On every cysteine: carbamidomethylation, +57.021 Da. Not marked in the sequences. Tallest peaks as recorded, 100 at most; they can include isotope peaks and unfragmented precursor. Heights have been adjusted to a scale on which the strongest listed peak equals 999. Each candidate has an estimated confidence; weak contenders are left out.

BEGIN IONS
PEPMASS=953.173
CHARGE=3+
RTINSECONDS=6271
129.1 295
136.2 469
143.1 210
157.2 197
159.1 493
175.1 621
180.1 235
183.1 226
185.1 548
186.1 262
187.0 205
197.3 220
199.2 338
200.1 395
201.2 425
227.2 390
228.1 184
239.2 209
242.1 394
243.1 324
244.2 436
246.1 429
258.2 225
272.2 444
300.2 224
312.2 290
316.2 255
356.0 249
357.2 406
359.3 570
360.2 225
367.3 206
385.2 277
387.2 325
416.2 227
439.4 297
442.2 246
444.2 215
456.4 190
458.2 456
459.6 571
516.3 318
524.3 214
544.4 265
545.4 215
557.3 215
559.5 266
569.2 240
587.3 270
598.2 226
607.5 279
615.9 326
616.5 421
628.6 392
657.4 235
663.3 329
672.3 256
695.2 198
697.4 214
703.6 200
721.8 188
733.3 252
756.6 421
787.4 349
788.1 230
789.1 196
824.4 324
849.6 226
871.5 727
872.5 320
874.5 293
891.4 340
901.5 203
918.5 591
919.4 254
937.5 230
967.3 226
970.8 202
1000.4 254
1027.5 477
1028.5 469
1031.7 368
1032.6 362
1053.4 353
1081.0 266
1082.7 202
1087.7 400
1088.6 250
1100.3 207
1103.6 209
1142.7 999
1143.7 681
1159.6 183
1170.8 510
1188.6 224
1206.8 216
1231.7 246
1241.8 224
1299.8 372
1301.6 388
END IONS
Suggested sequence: GYRIELGEIQAALSDVDGVDQAVVIAR, 0.99
Formula: C124H205N35O42
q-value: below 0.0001
Protein match: Linear gramicidin synthetase subunit D (mps2, Q3L891)
Position in protein: 1929-1955
Ions assigned:
y1 +R	175.1
y2 +A	246.1
y3 +I	359.3
y4 +V	458.2
y5 +V	557.3
y6 +A	628.6
y7 +Q	756.6
y8 +D	871.5
y10 +GV	1027.5
y11 +D	1142.7
y19²⁺	970.8
b8	918.5
b9 +I	1031.7
b9²⁺	516.3
b10 +Q	1159.6
b11²⁺ +A	615.9
b12 +A	1301.6
b8-NH3	901.5
b16-H2O²⁺	849.6
y3²⁺ or b3-H2O²⁺	180.1
immonium Y	136.2
y8 iso1	872.5
b8 iso1	919.4
y11 iso1	1143.7

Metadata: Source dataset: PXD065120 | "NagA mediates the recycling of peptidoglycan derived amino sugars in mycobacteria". Organism: Mycolicibacterium smegmatis. Sample conditions: material: whole cells; medium: Middlebrook 7H9; time: mid-exponential phase (OD600 0.8); genotype: wild type. The protein sample was treated with trypsin for digestion. The mass spectrometer was Orbitrap Fusion. The fragment scans are low resolution (about ±0.5 m/z).